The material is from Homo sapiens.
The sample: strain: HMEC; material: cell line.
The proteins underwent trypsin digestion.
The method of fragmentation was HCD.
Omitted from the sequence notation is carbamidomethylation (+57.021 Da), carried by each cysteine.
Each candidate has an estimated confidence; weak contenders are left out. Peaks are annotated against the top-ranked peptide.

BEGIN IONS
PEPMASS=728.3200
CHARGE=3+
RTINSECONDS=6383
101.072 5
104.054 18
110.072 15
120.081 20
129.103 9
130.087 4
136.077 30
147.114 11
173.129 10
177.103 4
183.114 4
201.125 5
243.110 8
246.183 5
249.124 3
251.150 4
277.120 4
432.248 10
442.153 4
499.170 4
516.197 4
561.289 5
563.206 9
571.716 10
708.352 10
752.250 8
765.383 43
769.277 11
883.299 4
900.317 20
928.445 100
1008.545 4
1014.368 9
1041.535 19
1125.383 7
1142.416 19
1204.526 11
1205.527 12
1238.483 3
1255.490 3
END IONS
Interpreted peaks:
y1 +K	147.11
y2 +V	246.18
y4 +GE	432.25
y5 +E	561.29
y6 +F	708.35
y7 +G	765.38
y8 +Y	928.45
y9 +I	1041.54
b7	769.28
b8 +M	900.32
b9 +N	1014.37
b10 +Q	1142.42
b10^2	571.72
b11 +I	1255.49
y1-H2O	129.10
y1-NH3	130.09
b7-NH3	752.25
b8-NH3	883.30
b8-NH3^2	442.15
b9-NH3^2	499.17
b10-NH3	1125.38
b10-NH3^2	563.21
b11-NH3	1238.48
int(NQ)	243.11
int(FE-CO)	249.12
int(FE)	277.12
imm(Q)	101.07
imm(M)	104.05
imm(H)	110.07
imm(F)	120.08
imm(Y)	136.08
Matches:
- GN[Deamidated]HETDNMNQIYGFEGEVK (likely)
- GNHETDN[Deamidated]MNQIYGFEGEVK (long shot)
The doubt is over which residue is modified.
Protein: Serine/threonine-protein phosphatase 5 (PPP5C, P53041)
Protein positions: 302-320
Neutral mass: 2181.938 Da